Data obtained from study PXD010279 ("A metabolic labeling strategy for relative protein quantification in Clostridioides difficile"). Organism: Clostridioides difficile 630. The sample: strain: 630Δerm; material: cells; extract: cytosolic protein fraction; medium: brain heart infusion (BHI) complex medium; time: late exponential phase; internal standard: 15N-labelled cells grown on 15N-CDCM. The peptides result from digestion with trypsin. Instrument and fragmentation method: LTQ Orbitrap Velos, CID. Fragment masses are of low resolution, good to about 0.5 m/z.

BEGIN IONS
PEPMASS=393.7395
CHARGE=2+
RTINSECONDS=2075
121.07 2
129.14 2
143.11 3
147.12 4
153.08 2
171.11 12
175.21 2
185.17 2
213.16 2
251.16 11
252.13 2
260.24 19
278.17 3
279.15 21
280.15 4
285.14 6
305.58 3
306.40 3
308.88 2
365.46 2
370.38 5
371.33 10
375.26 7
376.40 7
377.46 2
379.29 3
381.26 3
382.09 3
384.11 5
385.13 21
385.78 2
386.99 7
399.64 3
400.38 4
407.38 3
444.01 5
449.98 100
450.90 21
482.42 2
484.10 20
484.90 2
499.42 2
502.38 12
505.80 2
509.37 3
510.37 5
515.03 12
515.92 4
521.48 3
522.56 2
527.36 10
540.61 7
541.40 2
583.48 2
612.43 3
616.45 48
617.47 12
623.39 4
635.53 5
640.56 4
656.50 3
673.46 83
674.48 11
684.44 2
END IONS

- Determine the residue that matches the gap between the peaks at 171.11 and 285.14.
  Difference 114.03, in line with asparagine (N) (residue mass 114.04).

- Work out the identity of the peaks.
  129.14 → y_1-H2O
143.11 → a_2
147.12 → y_1
153.08 → b_2-H2O
171.11 → b_2
260.24 → y_2
285.14 → b_3
371.33 → y_3-H2O
381.26 → b_4-NH3
502.38 → y_4
509.37 → b_5-H2O
510.37 → b_5-NH3
527.36 → b_5
612.43 → a_6
616.45 → y_5
617.47 → y_5 iso1
623.39 → b_6-NH3
640.56 → b_6
673.46 → y_6
674.48 → y_6 iso1

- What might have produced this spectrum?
  IGNLELK (prob. 0.95)

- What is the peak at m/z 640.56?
  It is b_6 at m/z 640.56: the first 6 residues (IGNLEL), charge 1+.

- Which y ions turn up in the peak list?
  y1, y2, y4, y5 and y6.

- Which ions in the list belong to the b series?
  b2, b3, b5 and b6.